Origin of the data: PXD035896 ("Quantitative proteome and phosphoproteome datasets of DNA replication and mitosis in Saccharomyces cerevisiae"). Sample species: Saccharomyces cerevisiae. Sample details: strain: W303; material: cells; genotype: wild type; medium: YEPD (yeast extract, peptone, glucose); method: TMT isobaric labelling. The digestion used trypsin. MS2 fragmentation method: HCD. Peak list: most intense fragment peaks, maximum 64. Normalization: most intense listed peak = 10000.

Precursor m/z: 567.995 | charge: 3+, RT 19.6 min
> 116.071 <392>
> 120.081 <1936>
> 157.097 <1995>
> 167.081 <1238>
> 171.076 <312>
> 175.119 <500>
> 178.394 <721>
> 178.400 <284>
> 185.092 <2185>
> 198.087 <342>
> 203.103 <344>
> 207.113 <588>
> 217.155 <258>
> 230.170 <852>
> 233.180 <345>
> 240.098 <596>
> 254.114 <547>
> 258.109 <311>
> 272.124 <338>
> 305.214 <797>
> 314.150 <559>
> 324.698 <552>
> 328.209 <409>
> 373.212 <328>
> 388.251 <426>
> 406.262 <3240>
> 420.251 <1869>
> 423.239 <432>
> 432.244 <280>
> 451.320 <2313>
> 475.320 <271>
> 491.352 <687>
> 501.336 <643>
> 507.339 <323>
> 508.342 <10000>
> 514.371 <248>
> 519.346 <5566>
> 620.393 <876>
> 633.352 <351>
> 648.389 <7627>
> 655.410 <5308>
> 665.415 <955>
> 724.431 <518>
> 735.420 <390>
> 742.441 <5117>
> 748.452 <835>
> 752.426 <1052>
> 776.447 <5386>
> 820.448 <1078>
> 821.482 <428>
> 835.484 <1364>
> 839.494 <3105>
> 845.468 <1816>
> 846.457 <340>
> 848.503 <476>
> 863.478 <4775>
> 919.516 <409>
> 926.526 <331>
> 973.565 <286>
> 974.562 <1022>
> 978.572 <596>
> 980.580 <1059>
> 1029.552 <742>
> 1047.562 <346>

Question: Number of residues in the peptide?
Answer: 10 amino acid residues.

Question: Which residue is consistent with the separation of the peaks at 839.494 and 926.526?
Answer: They sit 87.032 apart, and that matches serine (S) (residue mass 87.032).

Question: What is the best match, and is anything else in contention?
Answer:
- [TMTpro]-TIEQSPSFGK[TMTpro]	firm

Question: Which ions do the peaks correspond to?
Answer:
451.32,y1+
508.34,y2+
655.41,y3+
328.21,y3++
742.44,y4+
839.49,y5+
420.25,y5++
926.53,y6+
406.26,b1+
519.35,b2+
648.39,b3+
776.45,b4+
863.48,b5+
1047.56,b7+
724.43,y4-H2O+
821.48,y5-H2O+
501.34,b2-H2O+
845.47,b5-H2O+
846.46,b5-NH3+
1029.55,b7-H2O+
491.35,a2+
620.39,a3+
748.45,a4+
835.48,a5+
157.10,SP-CO internal
167.08,SP-H2O internal
185.09,SP internal
240.10,EQ-H2O internal
254.11,SPS-H2O internal
258.11,EQ internal
272.12,SPS internal
120.08,F immonium
305.21,cleaved tag